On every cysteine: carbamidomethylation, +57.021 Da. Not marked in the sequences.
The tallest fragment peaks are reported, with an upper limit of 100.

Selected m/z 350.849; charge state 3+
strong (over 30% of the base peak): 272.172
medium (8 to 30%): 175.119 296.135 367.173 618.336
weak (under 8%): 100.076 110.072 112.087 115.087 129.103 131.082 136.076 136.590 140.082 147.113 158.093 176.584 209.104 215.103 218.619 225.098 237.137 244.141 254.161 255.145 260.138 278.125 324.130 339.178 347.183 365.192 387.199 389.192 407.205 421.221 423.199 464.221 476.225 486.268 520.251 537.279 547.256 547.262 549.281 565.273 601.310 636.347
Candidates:
  ASHAPTVDPR (99%)
Modifications: none
Molecular formula: C44H71N15O15
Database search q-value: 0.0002
Organism: Trypanosoma brucei
Observed mass: 1049.525 Da
Ions assigned: 272.172 [y(2)], 367.173 [b(4)], 175.119 [y(1)], 296.135 [b(3)], 565.273 [b(6)], 547.262 [b(6)-H2O], 110.072 [immonium H], 255.145 [y(2)-NH3], 537.279 [a(6)], 209.104 [internal HA], 225.098 [internal SH], 278.125 [b(3)-H2O], 339.178 [a(4)], 407.205 [internal HAPT], 387.199 [y(3)], 254.161 [y(2)-H2O], 486.268 [y(4)], 136.590 [y(2)^2], 158.093 [y(1)-NH3], 215.103 [internal VD], 112.087 [immonium R-NH3], 464.221 [b(5)], 131.082 [a(2)]

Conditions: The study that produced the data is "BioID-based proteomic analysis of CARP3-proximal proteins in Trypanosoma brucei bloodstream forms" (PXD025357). Origin (species): Trypanosoma brucei. Digested with trypsin. Data were collected on Q Exactive. The peak lists were processed by MaxQuant, which moves fragments of known charge to their 1+ m/z.